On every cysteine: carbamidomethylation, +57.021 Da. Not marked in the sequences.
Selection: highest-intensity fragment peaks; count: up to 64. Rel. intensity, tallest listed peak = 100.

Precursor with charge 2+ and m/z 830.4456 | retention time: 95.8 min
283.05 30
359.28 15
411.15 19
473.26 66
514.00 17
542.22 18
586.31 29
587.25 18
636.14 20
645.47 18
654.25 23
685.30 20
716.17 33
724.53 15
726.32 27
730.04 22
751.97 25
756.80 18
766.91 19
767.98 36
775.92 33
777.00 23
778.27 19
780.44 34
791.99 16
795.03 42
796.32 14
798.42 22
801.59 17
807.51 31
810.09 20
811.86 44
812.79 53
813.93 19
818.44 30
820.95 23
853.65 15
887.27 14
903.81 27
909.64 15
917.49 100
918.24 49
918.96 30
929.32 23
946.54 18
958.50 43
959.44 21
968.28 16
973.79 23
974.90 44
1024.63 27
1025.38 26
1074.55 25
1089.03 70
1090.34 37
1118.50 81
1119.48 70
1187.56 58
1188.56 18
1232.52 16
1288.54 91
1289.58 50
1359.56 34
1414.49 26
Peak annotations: 1288.54: y11, 1118.50: y9, 1119.48: y9 M+1, 473.26: y4, 1187.56: b12, 1289.58: y11 M+1, 958.50: y8, 1359.56: y12, 716.17: y13++, 283.05: b4-H2O, 586.31: y5, 1414.49: b14, 1074.55: b11, 959.44: y8 M+1, 685.30: y6, 411.15: b6-H2O, 1188.56: b12 M+1, 542.22: b7, 359.28: y3
Best match: SAAAAGLCSWVINIVK (almost certain, 99%)
Mods: only the fixed ones | Elemental formula: C74H122N20O21S | Monoisotopic mass: 1658.8814 Da | Matched intensity: 37% | Protein: Dynein beta chain, ciliary (PMACD_LOCUS12082, A0A821VNP6) | Protein positions: 3348-3363 | Observed mass: 1658.877 Da | Order taken from the database: S1-A3, G6-L7, S9-W10, V15-K16

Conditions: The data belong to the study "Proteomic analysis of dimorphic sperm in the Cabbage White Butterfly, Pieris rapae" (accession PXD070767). Derived from Pieris rapae rapae. Sperm from ejaculatory duct separated by panning in PBS with protease inhibitor, pelleted; tryptic peptides on 50 cm PepMap C18, 240 min gradient, Orbitrap Fusion Lumos DDA positive mode, CID MS2; label-free quantification in Proteome Discoverer 2.4. The proteins underwent trypsin digestion. MS2 spectra: CID, acquired on Orbitrap Fusion Lumos. Fragment m/z values are accurate only to about 0.5.